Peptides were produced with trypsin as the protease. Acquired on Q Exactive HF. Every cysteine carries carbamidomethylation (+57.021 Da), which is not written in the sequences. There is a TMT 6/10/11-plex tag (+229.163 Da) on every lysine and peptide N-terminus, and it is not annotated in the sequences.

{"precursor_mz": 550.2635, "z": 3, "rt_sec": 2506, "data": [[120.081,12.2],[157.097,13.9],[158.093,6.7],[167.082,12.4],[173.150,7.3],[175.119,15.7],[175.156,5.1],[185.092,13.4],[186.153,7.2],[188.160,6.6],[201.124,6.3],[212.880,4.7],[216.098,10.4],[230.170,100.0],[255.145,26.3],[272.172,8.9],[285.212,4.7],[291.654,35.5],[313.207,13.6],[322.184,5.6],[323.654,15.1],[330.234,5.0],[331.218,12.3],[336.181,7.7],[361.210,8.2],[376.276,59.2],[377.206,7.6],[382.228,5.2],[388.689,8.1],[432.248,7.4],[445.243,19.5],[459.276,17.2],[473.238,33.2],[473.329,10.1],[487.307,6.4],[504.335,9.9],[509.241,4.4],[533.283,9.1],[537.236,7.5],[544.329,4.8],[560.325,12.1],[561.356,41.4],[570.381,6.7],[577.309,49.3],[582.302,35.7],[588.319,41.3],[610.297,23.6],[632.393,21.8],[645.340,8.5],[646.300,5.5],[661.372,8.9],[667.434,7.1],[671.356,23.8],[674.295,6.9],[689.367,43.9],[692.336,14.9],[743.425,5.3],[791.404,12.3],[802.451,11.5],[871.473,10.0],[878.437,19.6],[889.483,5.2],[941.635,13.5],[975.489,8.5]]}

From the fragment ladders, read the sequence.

With m/z 550.2635 and charge 3+, the precursor has a neutral mass of 1647.769 Da.

The y series is read from the C-terminus and starts from water plus a proton (19.018):
y1 175.119: +156.101 = R
y2 272.172: +97.053 = P
y ion 577.309: +305.137 = an open gap
y ion 692.336: +115.027 = D
y ion 791.404: +99.068 = V
y ion 878.437: +87.033 = S
y ion 975.489: +97.052 = P
The gap from the last y ion to the whole peptide (MH+) is 673.29, which corresponds to an open gap

With a proton (1.007) as the starting point, the b ladder from the N-terminus reads:
b1 377.206: +376.199 = M(+15.99) with the terminal +229.16
b2 537.236: +160.030 = C(+57.02)
b3 674.295: +137.059 = H

From these steps alone: M(+15.99)CHPSVD[gap 305.137]PR.

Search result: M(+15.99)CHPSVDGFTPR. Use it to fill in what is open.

- GFT: calculated 305.138, observed 305.137
Peptide mass: 1647.770 Da (calculated).

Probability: 0.99
Labelled peaks: 120.081 (immonium F); 158.093 (y1-NH3); 175.119 (y1); 230.170 (intact tag); 255.145 (y2-NH3); 272.172 (y2); 377.206 (b1); 473.238 (b2-CH4SO); 509.241 (a2); 537.236 (b2); 577.309 (y5); 610.297 (b3-CH4SO); 646.300 (a3); 674.295 (b3); 692.336 (y6); 791.404 (y7); 878.437 (y8); 975.489 (y9)